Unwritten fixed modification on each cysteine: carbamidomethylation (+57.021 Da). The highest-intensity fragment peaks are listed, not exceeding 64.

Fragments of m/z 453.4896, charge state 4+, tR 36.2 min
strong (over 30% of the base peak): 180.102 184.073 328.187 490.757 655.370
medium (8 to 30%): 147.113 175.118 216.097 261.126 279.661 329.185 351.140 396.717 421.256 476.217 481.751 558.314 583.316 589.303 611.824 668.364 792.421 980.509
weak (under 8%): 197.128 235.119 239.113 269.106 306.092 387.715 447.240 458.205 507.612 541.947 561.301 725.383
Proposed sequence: LM(+15.99)TNLK(+114.04)STHPHFVR
Chance of being right: 0.99
Mods: oxidation on M2 and a diglycine remnant of ubiquitin on K6; Monoisotopic mass: 1809.9308 Da; Bonds covered: 11 of 13; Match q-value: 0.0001; Source protein: Myosin-4 (Myh4, Q5SX39); Taxon: Mus musculus; Neutral mass: 1809.929 Da; Residues whose order the peaks leave open: L1-M2, F12-V13
Annotation: y1 175.118 | b2-CH4SO 197.128 | int. TN 216.097 | int. HP 235.119 | int. TH 239.113 | b2 261.126 | y4^2 279.661 | y5^2 328.187 | int. TNL 329.185 | y6^2 396.717 | y3 421.256 | y7^2 447.240 | b4-H2O 458.205 | b4 476.217 | y8-H2O^2 481.751 | y8^2 490.757 | y4 558.314 | b5 589.303 | y9^2 611.824 | y5 655.370 | y10^2 668.364 | y11^2 725.383 | y6 792.421 | y8 980.509

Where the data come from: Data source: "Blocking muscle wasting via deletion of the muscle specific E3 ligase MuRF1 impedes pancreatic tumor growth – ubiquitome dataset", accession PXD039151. The origin of the sample is Mus musculus. The sample: material: tibialis anterior muscle (pooled); extract: diGly (K-ε-GG) ubiquitin remnant peptide enrichment. Proteins were subjected to digestion with trypsin. Run on Orbitrap Fusion Lumos, fragmented with HCD.